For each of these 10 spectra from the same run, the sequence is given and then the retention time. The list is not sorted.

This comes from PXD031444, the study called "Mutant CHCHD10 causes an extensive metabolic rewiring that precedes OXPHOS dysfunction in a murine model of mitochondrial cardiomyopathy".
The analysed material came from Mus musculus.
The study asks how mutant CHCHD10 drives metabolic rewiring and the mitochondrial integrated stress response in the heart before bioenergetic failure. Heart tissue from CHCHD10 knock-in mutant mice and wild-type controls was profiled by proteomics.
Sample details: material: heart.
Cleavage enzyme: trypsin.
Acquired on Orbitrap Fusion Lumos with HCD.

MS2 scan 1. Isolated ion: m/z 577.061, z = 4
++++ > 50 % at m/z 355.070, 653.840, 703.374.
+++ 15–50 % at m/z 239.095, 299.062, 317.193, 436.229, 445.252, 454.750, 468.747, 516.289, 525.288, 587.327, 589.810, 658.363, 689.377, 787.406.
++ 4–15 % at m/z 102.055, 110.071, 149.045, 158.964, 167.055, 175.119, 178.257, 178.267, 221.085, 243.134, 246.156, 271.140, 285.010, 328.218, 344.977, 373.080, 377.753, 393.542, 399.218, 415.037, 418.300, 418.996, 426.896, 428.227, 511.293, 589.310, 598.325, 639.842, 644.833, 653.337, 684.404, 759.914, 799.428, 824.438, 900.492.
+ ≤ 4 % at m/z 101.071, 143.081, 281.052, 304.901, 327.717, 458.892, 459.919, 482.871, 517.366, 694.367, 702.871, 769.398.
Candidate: (+304.21)-LHEDHLEQVLEAAAQAAR, probability 99%
Explained peaks: y1 175.119, y2 246.156, y3 317.193, y4 445.252, y5 516.289, y6 587.327, y7 658.363, y8 787.406, y9 900.492, b1 418.300, b3 684.404, b4 799.428, b5 2+ 468.747, b6 2+ 525.288, b7 2+ 589.810, b7 3+ 393.542, b8 2+ 653.840, b8 3+ 436.229, b9 2+ 703.374, b10 2+ 759.914, b11 2+ 824.438, y4-NH3 428.227, y8-H2O 769.398, b8-H2O 2+ 644.833, b9-H2O 2+ 694.367, int(AA) 143.081, int(LE) 243.134, int(AAQ) 271.140, imm. Q 101.071, imm. E 102.055, imm. H 110.071
Retention time: 76.3 min

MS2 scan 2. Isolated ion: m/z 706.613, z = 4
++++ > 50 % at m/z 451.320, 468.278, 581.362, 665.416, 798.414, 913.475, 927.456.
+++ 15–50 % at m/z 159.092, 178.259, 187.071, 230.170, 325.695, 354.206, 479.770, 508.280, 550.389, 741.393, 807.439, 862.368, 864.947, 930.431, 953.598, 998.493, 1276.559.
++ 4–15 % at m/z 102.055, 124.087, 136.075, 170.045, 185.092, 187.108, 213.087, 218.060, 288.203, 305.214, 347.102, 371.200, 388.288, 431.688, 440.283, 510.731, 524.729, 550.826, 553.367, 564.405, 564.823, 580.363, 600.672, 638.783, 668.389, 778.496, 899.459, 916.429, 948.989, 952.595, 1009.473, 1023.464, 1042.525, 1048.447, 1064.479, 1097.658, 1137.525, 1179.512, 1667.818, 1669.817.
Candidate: (+304.21)-YIC(+57.02)GEAPDYDRSQWLDVK(+304.21), probability 99%
Explained peaks: y1 451.320, y2 550.389, y3 665.416, y4 778.496, y8 2+ 668.389, y10 2+ 807.439, y11 2+ 864.947, y12 2+ 913.475, y13 2+ 948.989, b1 468.278, b2 581.362, b3 741.393, b4 798.414, b5 927.456, b6 998.493, b13 2+ 930.431, b14 2+ 1023.464, b16 2+ 1137.525, a1 440.283, a2 553.367, a5 899.459, int(PD-CO) 185.092, int(GE) 187.071, int(PD) 213.087, int(C(+57.02)G) 218.060, int(C(+57.02)GE) 347.102, imm. E 102.055, imm. Y 136.075, imm. W 159.092, intact tag 305.214
Retention time: 68.8 min

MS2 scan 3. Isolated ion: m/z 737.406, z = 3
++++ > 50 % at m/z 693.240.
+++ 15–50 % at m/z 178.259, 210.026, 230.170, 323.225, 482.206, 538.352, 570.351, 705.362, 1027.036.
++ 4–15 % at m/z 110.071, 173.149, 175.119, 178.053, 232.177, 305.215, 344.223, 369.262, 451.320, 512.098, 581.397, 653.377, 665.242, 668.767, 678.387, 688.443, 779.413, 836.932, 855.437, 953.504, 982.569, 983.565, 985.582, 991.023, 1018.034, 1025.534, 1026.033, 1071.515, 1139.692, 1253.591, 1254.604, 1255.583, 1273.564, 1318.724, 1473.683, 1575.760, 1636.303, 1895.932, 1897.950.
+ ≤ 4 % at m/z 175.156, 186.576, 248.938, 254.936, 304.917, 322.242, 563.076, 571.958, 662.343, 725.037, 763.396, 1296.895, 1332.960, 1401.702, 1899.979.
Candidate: (+304.21)-K(+304.21)SLSDSESDDSK(+304.21), probability 99%
Explained peaks: y1 451.320, y2 538.352, y3 653.377, y5 855.437, y7 1071.515, y9 1273.564, y11 1473.683, b1 2+ 369.262, b5 1139.692, b5 2+ 570.351, b7 2+ 678.387, b9 2+ 779.413, b10 2+ 836.932, intact tag 305.215
Retention time: 26.5 min

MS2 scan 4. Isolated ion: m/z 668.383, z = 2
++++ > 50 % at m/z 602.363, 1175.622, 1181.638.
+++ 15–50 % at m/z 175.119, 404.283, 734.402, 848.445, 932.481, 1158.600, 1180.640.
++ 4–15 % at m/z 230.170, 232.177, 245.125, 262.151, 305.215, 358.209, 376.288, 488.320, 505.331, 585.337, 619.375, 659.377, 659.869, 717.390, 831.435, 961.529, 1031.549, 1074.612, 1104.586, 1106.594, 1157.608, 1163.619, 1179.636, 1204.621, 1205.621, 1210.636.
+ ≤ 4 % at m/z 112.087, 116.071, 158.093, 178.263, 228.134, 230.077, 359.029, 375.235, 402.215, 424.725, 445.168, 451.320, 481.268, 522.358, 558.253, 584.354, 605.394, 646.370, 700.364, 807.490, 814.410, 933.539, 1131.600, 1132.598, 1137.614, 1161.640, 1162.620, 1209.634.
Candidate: (+304.21)-VTNDNLLSR, probability 99%
Explained peaks: y1 175.119, y2 262.151, y3 375.235, y4 488.320, y5 602.363, y6 717.390, y7 831.435, y8 932.481, b1 404.283, b2 505.331, b3 619.375, b4 734.402, b5 848.445, b6 961.529, b7 1074.612, b8 1161.640, y1-NH3 158.093, y2-NH3 245.125, y3-NH3 358.209, y5-H2O 584.354, y5-NH3 585.337, y6-NH3 700.364, y7-NH3 814.410, a1 376.288, a6 933.539, p-H2O 2+ 659.377, p-NH3 2+ 659.869, int(NL) 228.134, int(ND) 230.077, int(TNDN) 445.168, imm. R-NH3 112.087, intact tag 305.215
Retention time: 39.6 min

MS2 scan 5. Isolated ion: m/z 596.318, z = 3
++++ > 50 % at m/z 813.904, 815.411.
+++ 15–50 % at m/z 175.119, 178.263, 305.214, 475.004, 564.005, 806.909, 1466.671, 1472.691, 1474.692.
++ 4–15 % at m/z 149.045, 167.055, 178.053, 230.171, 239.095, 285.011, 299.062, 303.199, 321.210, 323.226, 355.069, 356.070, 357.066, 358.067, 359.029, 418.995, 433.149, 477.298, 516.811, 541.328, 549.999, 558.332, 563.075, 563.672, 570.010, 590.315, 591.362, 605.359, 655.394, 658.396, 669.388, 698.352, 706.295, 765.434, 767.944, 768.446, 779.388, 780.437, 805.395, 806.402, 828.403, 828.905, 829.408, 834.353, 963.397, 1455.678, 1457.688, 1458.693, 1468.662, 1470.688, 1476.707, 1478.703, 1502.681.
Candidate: (+304.21)-SK(+304.21)EQQQC(+57.02)DR, probability 99%
Explained peaks: y1 175.119, y5 706.295, y6 834.353, y7 963.397, y8 2+ 698.352, b3 2+ 477.298, b4 2+ 541.328, b5 2+ 605.359, b6 2+ 669.388, b8 2+ 806.909, y3-NH3 433.149, p-H2O 3+ 590.315, intact tag 305.214
Retention time: 10.1 min

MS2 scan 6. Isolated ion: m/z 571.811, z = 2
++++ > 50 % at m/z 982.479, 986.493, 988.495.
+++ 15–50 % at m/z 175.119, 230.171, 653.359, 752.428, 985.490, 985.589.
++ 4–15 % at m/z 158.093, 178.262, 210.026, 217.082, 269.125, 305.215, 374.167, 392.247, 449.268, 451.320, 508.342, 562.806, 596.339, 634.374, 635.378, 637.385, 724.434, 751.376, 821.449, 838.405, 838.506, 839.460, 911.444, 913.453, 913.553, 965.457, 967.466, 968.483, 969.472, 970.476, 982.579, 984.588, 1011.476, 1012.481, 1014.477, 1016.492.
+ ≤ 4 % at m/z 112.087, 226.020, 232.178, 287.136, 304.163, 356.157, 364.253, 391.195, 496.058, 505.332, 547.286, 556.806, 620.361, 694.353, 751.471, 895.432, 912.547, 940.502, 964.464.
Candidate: (+304.21)-SGFGVSER, probability 99%
Explained peaks: y1 175.119, y2 304.163, y3 391.195, y5 547.286, y6 694.353, y7 751.376, b1 392.247, b2 449.268, b3 596.339, b4 653.359, b5 752.428, b6 839.460, y1-NH3 158.093, y2-NH3 287.136, y3-NH3 374.167, b6-H2O 821.449, a1 364.253, a5 724.434, p-H2O 2+ 562.806, imm. R-NH3 112.087, intact tag 305.215
Retention time: 25.3 min

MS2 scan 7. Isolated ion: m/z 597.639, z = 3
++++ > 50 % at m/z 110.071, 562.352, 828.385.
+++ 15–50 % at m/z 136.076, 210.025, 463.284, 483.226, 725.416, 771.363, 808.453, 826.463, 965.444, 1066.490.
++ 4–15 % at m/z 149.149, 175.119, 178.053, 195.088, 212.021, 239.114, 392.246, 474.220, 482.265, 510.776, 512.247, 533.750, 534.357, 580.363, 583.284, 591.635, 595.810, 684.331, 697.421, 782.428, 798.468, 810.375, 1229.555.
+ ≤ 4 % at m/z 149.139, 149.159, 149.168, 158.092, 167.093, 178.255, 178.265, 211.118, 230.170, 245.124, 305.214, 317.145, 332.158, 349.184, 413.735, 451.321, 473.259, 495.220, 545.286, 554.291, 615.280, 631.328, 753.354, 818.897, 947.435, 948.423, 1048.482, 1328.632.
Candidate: (+304.21)-SAVYTHGSTAYSSR, probability 99%
Explained peaks: y1 175.119, y3 349.184, y4 512.247, y5 583.284, y6 684.331, y7 771.363, y8 828.385, y9 965.444, y9 2+ 483.226, y10 1066.490, y10 2+ 533.750, y11 1229.555, y11 2+ 615.280, y12 1328.632, b1 392.246, b2 463.284, b3 562.352, b4 725.416, b5 826.463, b6 2+ 482.265, b7 2+ 510.776, b8 2+ 554.291, y1-NH3 158.092, y2-NH3 245.124, y3-NH3 332.158, y4-NH3 495.220, y7-H2O 753.354, y8-H2O 810.375, y9-H2O 947.435, y9-NH3 948.423, y9-H2O 2+ 474.220, y10-H2O 1048.482, b5-H2O 808.453, b6-H2O 2+ 473.259, b8-H2O 2+ 545.286, b9-H2O 2+ 595.810, b10-H2O 2+ 631.328, a3 534.357, a4 697.421, a5 798.468, p-H2O 3+ 591.635, int(HG-CO) 167.093, int(HG) 195.088, int(TH-CO) 211.118, int(TH) 239.114, int(GSTA) 317.145, imm. H 110.071, imm. Y 136.076, intact tag 305.214
Retention time: 17.2 min

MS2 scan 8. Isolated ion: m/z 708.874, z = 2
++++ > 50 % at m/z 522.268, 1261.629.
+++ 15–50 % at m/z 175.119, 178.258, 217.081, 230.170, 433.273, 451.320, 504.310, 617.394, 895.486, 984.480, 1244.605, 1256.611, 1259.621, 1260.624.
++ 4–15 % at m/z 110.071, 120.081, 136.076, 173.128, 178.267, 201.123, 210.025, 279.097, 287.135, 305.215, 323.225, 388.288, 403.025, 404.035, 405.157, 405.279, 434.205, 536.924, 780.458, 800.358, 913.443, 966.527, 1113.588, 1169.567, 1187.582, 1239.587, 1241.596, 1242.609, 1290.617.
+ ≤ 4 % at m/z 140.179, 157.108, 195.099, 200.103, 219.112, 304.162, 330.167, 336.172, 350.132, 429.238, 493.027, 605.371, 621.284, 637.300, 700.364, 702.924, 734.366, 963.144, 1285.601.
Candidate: (+304.21)-QAIYDAFER, probability 99%
Explained peaks: y1 175.119, y2 304.162, y4 522.268, y5 637.300, y6 800.358, y7 913.443, y8 984.480, b1 433.273, b2 504.310, b3 617.394, b4 780.458, b5 895.486, b6 966.527, b7 1113.588, y1-H2O 157.108, y2-NH3 287.135, y3-NH3 434.205, a1 405.279, p-NH3 2+ 700.364, int(AF) 219.112, int(YD) 279.097, int(YDA) 350.132, imm. F 120.081, imm. Y 136.076, intact tag 305.215
Retention time: 58.5 min

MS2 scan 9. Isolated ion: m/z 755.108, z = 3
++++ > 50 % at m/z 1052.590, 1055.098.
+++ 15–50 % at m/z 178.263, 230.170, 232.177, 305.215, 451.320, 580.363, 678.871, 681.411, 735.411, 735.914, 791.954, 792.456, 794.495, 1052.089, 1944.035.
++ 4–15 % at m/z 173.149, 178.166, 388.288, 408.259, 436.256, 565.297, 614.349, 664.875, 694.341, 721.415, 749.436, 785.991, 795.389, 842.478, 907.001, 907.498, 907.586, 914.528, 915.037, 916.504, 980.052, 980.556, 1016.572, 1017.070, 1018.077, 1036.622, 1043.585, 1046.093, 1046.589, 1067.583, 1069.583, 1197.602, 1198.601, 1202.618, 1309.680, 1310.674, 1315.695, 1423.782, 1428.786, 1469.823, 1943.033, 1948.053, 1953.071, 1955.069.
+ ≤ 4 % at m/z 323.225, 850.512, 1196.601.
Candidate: (+304.21)-MEETK(+304.21)ELITEK(+304.21), probability 99%
Explained peaks: y1 451.320, y2 580.363, y3 681.411, y4 794.495, y5 907.586, y6 1036.622, y10 2+ 914.528, b1 436.256, b2 565.297, b3 694.341, b4 795.389, b5 2+ 614.349, b6 2+ 678.871, b7 1469.823, b7 2+ 735.411, b8 2+ 791.954, b9 2+ 842.478, b10 2+ 907.001, a1 408.259, p-NH3 3+ 749.436, intact tag 305.215, b7 2+ iso1 735.914, b8 2+ iso1 792.456, b10 2+ iso1 907.498, y10 2+ iso1 915.037
Retention time: 62.2 min

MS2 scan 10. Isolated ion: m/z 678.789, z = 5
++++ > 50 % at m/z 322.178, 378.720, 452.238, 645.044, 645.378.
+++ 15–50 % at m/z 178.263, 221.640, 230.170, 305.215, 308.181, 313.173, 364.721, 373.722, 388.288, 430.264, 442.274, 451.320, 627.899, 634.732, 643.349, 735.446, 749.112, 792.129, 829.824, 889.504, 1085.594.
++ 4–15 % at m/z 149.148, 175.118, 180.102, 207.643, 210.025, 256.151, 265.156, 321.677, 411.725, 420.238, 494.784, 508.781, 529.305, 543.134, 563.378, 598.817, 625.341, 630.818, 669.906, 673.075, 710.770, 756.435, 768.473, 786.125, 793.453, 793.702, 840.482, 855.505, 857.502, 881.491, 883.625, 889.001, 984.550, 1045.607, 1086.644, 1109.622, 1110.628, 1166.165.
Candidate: (+304.21)-HSNLM(+15.99)LEDLDK(+304.21)SQEEIK(+304.21)K(+304.21), probability 99%
Explained peaks: y1 451.320, y2 883.625, y4 2+ 563.378, y5 2+ 627.899, y7 2+ 735.446, y8 3+ 634.732, y9 3+ 673.075, y10 3+ 710.770, y11 3+ 749.112, y12 3+ 792.129, y13 3+ 829.824, b1 442.274, b1 2+ 221.640, b2 529.305, b2 2+ 265.156, b3 643.349, b3 2+ 322.178, b4 756.435, b4 2+ 378.720, b5 2+ 452.238, b6 2+ 508.781, b8 2+ 630.818, b2-H2O 2+ 256.151, b3-H2O 625.341, b3-H2O 2+ 313.173, intact tag 305.215
Probable second peptide in the scan: (+304.21)-EASM(+15.99)VITESPAALQLR [z=3] - y1 175.118, y7 768.473, y8 855.505, y9 984.550, y10 1085.594
Retention time: 52.0 min